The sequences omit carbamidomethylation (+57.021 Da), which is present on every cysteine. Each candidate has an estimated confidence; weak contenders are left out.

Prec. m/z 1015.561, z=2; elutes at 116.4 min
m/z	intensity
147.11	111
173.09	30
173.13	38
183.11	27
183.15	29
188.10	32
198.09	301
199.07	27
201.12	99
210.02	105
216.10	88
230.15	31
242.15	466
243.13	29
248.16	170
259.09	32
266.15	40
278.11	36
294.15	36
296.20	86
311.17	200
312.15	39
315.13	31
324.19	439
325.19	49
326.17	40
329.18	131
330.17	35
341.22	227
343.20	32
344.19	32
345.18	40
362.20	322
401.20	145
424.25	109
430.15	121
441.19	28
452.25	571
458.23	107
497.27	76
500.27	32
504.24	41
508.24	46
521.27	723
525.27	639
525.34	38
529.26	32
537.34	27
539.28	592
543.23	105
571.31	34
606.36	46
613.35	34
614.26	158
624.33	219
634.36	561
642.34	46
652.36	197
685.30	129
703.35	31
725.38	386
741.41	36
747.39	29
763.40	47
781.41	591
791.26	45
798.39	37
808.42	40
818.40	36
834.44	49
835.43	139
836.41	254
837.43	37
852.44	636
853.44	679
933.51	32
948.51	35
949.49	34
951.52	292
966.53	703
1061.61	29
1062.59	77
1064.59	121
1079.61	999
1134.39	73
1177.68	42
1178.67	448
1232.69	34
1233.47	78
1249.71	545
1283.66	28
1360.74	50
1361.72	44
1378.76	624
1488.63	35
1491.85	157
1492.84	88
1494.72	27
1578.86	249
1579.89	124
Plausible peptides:
* (pyro)-QVLQSLEAVLIQTVYNTK 0.99
PTMs: cyclisation to pyroglutamate on the N-terminus; Formula: C92H152N22O29; Monoisotopic mass: 2029.1096 Da; Explained intensity: 87%; Organism: Homo sapiens; Order not fixed by the main ion series: Q1-L3
Explained peaks:
147.11  y(1)
173.13  internal SL-CO
183.11  a(2)
188.10  internal QS-CO
198.09  internal QS-H2O
201.12  internal SL
216.10  internal QS
230.15  y(2)-H2O
242.15  internal LQ
243.13  internal LE
248.16  y(2)
278.11  internal YN
296.20  a(3)
311.17  internal LQS-H2O
312.15  internal SLE-H2O
324.19  b(3)
329.18  internal LQS
330.17  internal SLE
341.22  internal VLQ
343.20  internal IQT
344.19  y(3)-H2O
345.18  y(3)-NH3
362.20  y(3)
401.20  internal SLEA
424.25  a(4)
452.25  b(4)
458.23  internal QSLE
508.24  y(4)-NH3
521.27  b(5)-H2O
525.27  y(4)
539.28  b(5)
624.33  y(5)
634.36  b(6)-H2O
652.36  b(6)
725.38  y(6)
763.40  b(7)-H2O
781.41  b(7)
834.44  b(8)-H2O
835.43  b(8)-NH3
836.41  y(7)-NH3
852.44  b(8)
853.44  y(7)
933.51  b(9)-H2O
948.51  y(8)-H2O
949.49  y(8)-NH3
951.52  b(9)
966.53  y(8)
1061.61  y(9)-H2O
1062.59  y(9)-NH3
1064.59  b(10)
1079.61  y(9)
1177.68  b(11)
1178.67  y(10)
1232.69  y(11)-NH3
1249.71  y(11)
1360.74  y(12)-H2O
1361.72  y(12)-NH3
1378.76  y(12)
1491.85  y(13)
1578.86  y(14)

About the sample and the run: The analysed material came from Homo sapiens. Sample conditions: material: lung tissue; clinical group: adjacent non-malignant lung tissue; method: nanoLC-MS/MS, Q Exactive Plus, data-dependent, label-free. Fragmentation | HCD.